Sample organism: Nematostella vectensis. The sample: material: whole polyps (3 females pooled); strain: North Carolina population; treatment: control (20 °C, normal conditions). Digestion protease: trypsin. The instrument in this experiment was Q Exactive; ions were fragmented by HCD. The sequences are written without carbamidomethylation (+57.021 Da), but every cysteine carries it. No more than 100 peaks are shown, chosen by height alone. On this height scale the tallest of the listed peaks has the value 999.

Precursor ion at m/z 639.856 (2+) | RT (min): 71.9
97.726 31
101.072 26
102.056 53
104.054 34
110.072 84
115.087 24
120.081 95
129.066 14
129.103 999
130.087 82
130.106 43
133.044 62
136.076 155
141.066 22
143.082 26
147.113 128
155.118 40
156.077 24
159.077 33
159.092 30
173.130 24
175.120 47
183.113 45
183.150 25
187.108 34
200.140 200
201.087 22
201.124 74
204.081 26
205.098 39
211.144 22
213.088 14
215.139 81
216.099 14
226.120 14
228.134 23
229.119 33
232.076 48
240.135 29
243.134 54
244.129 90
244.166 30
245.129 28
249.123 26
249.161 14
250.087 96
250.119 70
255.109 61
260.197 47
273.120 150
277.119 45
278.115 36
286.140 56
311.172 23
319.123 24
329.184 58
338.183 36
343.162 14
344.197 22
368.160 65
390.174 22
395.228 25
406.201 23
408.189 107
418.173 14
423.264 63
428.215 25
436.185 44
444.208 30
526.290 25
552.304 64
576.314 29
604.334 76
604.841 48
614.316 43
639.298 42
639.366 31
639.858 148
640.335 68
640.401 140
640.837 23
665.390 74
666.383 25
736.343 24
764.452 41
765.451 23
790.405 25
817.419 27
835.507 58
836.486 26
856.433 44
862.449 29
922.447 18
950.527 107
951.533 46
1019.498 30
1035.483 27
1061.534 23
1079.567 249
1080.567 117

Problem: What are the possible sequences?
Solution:
  AKEDAVIEYLK (0.99)

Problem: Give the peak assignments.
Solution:
  102.056 immonium E
  129.103 y1-H2O
  130.087 y1-NH3
  130.106 y1-H2O M+1
  136.076 immonium Y
  147.113 y1
  183.113 b2-NH3
  200.140 b2
  249.123 b5-H2O++
  260.197 y2
  286.140 int(DAV)
  311.172 b3-H2O
  329.184 b3
  406.201 int(IEY)
  423.264 y3
  444.208 b4
  552.304 y4
  604.334 y10++
  604.841 y10++ M+1
  614.316 b6
  665.390 y5
  764.452 y6
  765.451 y6 M+1
  856.433 b8
  950.527 y8
  951.533 y8 M+1
  1019.498 b9
  1079.567 y9
  1080.567 y9 M+1

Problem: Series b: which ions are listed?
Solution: b2, b3, b4, b6, b8 and b9.

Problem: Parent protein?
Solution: FERM domain-containing protein (NEMVEDRAFT_v1g247943, A7SXF9), residues 185 to 195.

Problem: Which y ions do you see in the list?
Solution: y1, y2, y3, y4, y5, y6, y8, y9 and y10.

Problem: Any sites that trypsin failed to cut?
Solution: Missed sites: 1, after K2.